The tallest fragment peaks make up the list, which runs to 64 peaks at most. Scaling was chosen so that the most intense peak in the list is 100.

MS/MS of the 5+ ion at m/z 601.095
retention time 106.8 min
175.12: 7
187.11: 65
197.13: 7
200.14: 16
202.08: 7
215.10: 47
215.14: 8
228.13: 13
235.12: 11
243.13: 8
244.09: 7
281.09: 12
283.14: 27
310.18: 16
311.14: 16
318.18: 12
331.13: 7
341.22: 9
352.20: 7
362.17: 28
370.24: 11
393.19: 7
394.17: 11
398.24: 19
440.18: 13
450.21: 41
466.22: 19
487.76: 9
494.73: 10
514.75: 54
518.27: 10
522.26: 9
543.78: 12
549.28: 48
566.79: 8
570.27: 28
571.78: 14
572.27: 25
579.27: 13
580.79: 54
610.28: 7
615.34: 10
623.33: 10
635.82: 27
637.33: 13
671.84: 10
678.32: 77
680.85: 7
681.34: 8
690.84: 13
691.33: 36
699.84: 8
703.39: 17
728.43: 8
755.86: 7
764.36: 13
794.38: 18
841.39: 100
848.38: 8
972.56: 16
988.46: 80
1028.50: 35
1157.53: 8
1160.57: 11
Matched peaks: y_2 +YK (310.18); y_4 +AH (518.27); y_6 +FE (794.38); y_7²⁺ +H (466.22); y_8 +P (1028.50); y_8²⁺ (514.75); y_9 +E (1157.53); y_9²⁺ (579.27); y_10²⁺ +I (635.82); y_11²⁺ +Q (699.84); y_12²⁺ +E (764.36); b_2 +(+27.99)-DH (281.09); b_3 +L (394.17); b_4 +K (522.26); b_8²⁺ (487.76); b_10 +EG (1160.57); b_10²⁺ (580.79); b_11²⁺ +I (637.33); b_12²⁺ +S (680.85); y_9-H2O²⁺ (570.27); y_11-H2O²⁺ (690.84); y_11-NH3²⁺ (691.33); b_10-H2O²⁺ (571.78); b_10-NH3²⁺ (572.27); b_12-H2O²⁺ (671.84); internal SNE (331.13); b_12²⁺ M+1 (681.34)
Hits:
1. (+27.99)-DHLKPQNLEGISNEQIEPHFEAHYK	85%
Chemical formula: C133H197N37O43 | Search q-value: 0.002 | Protein: Superoxide dismutase [Fe] (sodB, O67470) | Location: 10-34

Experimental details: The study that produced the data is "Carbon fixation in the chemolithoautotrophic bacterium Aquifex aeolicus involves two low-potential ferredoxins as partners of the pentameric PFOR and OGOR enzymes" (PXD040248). Sample origin: Aquifex aeolicus. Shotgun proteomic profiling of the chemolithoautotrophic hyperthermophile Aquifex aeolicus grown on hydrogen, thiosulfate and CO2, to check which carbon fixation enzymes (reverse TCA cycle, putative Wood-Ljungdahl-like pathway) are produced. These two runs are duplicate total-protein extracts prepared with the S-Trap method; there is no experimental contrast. The proteins were cleaved with trypsin. Recorded with HCD fragmentation (instrument: Q Exactive).